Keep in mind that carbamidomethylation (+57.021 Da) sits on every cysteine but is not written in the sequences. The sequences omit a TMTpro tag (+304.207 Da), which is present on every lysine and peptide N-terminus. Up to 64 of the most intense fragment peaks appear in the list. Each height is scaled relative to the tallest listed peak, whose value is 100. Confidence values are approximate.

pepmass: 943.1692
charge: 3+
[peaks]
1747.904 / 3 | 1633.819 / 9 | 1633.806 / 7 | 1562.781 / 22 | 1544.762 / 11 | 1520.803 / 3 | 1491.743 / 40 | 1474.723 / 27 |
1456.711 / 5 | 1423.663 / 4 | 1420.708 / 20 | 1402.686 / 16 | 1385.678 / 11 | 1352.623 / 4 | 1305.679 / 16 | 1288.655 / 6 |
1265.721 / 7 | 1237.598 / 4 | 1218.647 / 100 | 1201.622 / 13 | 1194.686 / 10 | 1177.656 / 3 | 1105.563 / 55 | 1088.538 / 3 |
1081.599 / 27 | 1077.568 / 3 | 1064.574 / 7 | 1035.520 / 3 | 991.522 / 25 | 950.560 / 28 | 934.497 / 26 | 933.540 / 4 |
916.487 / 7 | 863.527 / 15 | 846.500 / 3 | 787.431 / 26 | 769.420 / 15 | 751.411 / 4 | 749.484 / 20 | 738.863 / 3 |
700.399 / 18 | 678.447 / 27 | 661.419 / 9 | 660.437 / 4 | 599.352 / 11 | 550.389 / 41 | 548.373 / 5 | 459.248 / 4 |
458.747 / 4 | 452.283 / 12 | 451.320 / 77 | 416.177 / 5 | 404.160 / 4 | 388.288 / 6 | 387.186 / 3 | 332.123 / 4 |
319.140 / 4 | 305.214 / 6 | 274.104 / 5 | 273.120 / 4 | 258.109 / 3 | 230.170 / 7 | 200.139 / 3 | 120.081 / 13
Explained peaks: 451.32 -> y1 | 550.39 -> y2 | 678.45 -> y3 | 749.48 -> y4 | 863.53 -> y5 | 950.56 -> y6 | 1081.60 -> y7 | 1194.69 -> y8 | 1265.72 -> y9 | 452.28 -> b1 | 599.35 -> b2 | 700.40 -> b3 | 787.43 -> b4 | 934.50 -> b5 | 991.52 -> b6 | 1105.56 -> b7 | 1218.65 -> b8 | 1305.68 -> b9 | 1420.71 -> b10 | 1491.74 -> b11 | 1562.78 -> b12 | 1633.82 -> b13 | 660.44 -> y3-H2O | 661.42 -> y3-NH3 | 846.50 -> y5-NH3 | 933.54 -> y6-NH3 | 1177.66 -> y8-NH3 | 769.42 -> b4-H2O | 916.49 -> b5-H2O | 1088.54 -> b7-NH3 | 1201.62 -> b8-NH3 | 1288.66 -> b9-NH3 | 1402.69 -> b10-H2O | 1474.72 -> b11-NH3 | 1544.76 -> b12-H2O | 1077.57 -> a7 | 258.11 -> int. N(deam)AA | 273.12 -> int. SNA | 274.10 -> int. SN(deam)A | 319.14 -> int. FGN | 387.19 -> int. LSN(deam)A | 404.16 -> int. MSNA | 120.08 -> F immonium | 305.21 -> tag ion
Top candidate: FFTSFGNLSN(deam)AAAIMSNAQVK
Posterior probability: 98%
Modified residues: deamidation on N10 | Monoisotopic mass: 2826.4871 Da | Mass error: -0.5 ppm | Intensity explained: 89% | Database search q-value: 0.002 | Protein match: Hemoglobin subunit beta-like (LOC103062685, A0A9F2RFP6) | Organism: Python bivittatus | Neutral mass: 2826.486 Da | Order not shown by the fragments: none

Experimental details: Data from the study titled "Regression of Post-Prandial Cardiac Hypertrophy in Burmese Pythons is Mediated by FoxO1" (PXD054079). Material from Python bivittatus was analysed. Conditions of this sample: material: heart ventricle tissue; mixed: pooled feeding timepoints (TMT multiplex). Peptides were generated by digestion with trypsin. The instrument was Q Exactive HF-X. The software merged each recognised isotope cluster into one peak at charge 1.